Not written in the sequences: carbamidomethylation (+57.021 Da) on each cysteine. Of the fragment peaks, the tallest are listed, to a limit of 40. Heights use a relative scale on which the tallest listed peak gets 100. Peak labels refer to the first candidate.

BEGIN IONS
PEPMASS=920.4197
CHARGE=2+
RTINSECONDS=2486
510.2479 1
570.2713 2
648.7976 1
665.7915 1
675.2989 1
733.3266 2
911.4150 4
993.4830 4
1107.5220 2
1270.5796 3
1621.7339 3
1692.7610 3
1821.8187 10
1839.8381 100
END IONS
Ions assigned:
y9: 993.4830
y10 +N: 1107.5220
y11 +Y: 1270.5796
y14 +VDH: 1621.7339
y15 +A: 1692.7610
b5: 570.2713
b6 +Y: 733.3266
parent-H2O++: 911.4150
parent: 1839.8381
Peptide: FAVDHYNGQSNDAFVR
Conf.: 0.90
Modified residues: none
Calculated monoisotopic mass: 1838.8336 Da
Mass error: -4.8 ppm
Share of listed intensity explained: 89%
Protein: Cystatin (P35481)

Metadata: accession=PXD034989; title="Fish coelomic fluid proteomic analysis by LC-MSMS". The sample was digested using trypsin. The peptides were measured on timsTOF Pro.